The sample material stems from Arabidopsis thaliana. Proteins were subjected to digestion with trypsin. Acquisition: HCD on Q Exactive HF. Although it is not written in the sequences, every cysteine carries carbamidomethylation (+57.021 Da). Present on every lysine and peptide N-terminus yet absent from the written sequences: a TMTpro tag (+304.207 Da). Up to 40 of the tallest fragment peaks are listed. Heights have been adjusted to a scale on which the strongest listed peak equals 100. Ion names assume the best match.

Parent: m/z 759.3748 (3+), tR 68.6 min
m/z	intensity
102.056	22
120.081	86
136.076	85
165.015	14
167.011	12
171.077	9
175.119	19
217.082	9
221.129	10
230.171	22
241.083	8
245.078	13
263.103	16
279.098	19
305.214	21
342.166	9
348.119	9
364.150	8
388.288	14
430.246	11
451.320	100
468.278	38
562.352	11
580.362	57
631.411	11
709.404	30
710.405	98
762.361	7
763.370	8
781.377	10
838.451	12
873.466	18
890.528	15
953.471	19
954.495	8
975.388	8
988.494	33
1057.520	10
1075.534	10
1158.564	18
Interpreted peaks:
451.320	y1
580.362	y2
709.404	y3
838.451	y4
953.471	y5
468.278	b1
710.405	b3
873.466	b4
988.494	b5
1075.534	b6
562.352	y2-H2O
1057.520	b6-H2O
1158.564	b7-H2O
217.082	int. DE-CO
245.078	int. DE
263.103	int. FD
279.098	int. YD
364.150	int. TFD
102.056	E immonium
120.081	F immonium
136.076	Y immonium
305.214	intact tag
Match: YIEYDSTFDEEEK
How sure: 0.99
Not ruled out: none in contention
PTMs: only the fixed ones; Molecular formula: C90[13C]14H152N16[15N]4O36; Matched intensity: 78%; Backbone bonds with an ion: 10 of 12; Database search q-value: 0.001; Observed mass: 2275.103 Da; Stretches of unproven order: I2-E3, T7-F8